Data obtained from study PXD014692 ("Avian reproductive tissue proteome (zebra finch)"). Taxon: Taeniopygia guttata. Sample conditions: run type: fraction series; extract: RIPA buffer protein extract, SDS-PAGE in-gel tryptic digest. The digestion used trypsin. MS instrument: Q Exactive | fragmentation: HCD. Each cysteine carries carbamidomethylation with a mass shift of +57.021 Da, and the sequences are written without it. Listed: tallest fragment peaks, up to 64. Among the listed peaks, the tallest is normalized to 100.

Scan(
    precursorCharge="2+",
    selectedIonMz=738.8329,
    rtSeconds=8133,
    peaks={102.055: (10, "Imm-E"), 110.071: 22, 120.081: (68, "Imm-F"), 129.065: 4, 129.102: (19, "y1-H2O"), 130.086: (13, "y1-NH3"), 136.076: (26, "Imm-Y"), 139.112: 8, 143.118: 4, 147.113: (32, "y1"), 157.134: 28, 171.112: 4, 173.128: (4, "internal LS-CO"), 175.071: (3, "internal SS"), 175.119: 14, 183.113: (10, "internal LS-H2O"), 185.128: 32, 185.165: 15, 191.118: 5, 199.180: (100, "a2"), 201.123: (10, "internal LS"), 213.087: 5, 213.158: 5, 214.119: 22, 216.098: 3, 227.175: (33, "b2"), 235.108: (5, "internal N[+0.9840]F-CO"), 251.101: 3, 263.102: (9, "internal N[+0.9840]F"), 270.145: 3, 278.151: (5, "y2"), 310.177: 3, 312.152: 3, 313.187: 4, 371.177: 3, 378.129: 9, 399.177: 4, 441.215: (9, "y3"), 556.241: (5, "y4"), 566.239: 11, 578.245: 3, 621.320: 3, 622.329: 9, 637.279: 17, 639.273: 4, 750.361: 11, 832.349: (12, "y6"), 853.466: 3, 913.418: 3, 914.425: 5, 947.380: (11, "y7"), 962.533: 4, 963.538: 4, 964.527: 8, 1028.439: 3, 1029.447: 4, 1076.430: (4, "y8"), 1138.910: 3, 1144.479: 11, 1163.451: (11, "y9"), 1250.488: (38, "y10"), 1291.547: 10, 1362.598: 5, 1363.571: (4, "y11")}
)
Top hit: LLSSEN[+0.9840]FEDYMK (confidence 99%)
Theoretical neutral mass: 1475.6490 Da | Explained intensity: 57% | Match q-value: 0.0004 | From protein: Fatty acid binding protein 4 (LOC100223994, H0ZN48) | Protein positions: 11-22 | Order not shown by the fragments: F7-E8